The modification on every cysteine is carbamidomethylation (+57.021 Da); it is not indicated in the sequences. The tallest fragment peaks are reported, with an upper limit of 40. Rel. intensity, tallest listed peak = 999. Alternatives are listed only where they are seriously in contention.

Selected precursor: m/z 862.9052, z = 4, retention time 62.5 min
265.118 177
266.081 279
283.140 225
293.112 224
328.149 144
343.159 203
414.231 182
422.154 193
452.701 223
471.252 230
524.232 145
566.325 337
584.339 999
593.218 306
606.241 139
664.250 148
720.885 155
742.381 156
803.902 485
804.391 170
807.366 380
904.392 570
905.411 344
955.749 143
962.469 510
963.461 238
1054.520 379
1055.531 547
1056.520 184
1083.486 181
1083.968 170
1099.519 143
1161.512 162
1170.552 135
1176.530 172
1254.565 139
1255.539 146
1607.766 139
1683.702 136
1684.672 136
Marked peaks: y6 = 742.381; y8 +GY = 962.469; y14^2 = 803.902; y25^3 = 955.749; b4 = 343.159; b5 +K = 471.252; b6 +L = 584.339; b10 = 1099.519; b11 +A = 1170.552; b20^2 = 1083.486; b6-H2O = 566.325; internal GDKL = 414.231
What it could be:
1. AVGDKLPECEADDGCPKPPEIAHGYVEH(+15.99)SVR	outside chance, 35%
2. something unlisted	favoured, 65%

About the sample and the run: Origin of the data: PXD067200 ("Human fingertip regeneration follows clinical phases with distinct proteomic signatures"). The sample was obtained from Homo sapiens. Sample conditions: material: wound fluid; clinical group: fingertip amputation wound; treatment: silicone finger cap. Proteins were proteolysed with trypsin. Tandem mass spectra were obtained on Q Exactive HF.